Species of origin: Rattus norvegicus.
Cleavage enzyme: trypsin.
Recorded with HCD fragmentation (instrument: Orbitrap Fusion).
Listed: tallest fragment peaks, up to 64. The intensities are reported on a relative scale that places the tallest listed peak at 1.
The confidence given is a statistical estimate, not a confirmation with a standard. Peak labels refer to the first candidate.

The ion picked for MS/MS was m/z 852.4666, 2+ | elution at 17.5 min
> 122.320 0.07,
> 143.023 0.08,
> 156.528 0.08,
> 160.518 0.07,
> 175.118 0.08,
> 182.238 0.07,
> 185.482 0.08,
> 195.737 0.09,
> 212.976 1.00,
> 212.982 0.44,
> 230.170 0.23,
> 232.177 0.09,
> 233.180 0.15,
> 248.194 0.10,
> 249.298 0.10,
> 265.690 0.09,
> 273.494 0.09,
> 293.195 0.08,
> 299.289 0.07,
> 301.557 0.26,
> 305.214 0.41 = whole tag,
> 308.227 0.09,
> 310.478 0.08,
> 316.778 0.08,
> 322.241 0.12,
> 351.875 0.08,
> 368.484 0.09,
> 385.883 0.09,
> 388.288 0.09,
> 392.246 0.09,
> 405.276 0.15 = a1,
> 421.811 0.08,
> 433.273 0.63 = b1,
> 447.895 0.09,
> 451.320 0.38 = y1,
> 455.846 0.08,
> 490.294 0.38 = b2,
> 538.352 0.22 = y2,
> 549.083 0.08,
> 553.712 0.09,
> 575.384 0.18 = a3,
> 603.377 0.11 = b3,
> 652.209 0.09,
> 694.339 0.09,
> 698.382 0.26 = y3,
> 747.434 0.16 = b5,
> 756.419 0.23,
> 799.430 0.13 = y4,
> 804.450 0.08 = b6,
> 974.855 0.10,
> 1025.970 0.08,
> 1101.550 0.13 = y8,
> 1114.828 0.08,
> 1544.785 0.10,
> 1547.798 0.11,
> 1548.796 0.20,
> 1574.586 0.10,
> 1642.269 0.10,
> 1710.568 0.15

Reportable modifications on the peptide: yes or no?
Yes, it carries a TMTpro tag on the N-terminus, carbamidomethylation on C9 and a TMTpro tag on K11.

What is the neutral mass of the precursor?
Neutral mass = 2 × (m/z − 1.00728) = 1702.919 Da.

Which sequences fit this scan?
(tmtpro)-QGLGSGTTC(cam)SK(tmtpro), 0.99